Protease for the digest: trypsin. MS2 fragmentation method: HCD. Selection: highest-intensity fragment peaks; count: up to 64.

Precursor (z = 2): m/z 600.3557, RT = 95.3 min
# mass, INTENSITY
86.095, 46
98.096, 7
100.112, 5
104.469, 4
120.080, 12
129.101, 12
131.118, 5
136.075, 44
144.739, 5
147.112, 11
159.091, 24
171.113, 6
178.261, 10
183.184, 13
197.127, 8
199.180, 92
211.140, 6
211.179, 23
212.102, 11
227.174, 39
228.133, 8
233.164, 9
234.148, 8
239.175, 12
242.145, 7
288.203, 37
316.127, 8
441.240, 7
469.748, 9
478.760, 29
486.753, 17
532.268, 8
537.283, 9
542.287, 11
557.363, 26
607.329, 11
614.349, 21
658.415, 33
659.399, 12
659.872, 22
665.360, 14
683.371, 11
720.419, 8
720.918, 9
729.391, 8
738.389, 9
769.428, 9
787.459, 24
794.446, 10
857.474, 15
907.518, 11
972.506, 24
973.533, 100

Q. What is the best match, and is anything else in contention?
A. IIWETPLISK
Certainty: 0.99
Runners-up: none found

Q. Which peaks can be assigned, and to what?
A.
86.095	immonium L/I
129.101	y1-18
147.112	y1
159.091	immonium W
199.180	a2
227.174	b2
234.148	y2
316.127	WE internal
478.760	y8-17^2
542.287	b4
557.363	y5
658.415	y6
787.459	y7
973.533	y8

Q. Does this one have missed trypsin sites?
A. None present.

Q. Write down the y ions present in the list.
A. y1, y2, y5, y6, y7 and y8.

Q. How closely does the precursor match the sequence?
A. Theoretical m/z = 600.3554, thus error = +0.6 ppm.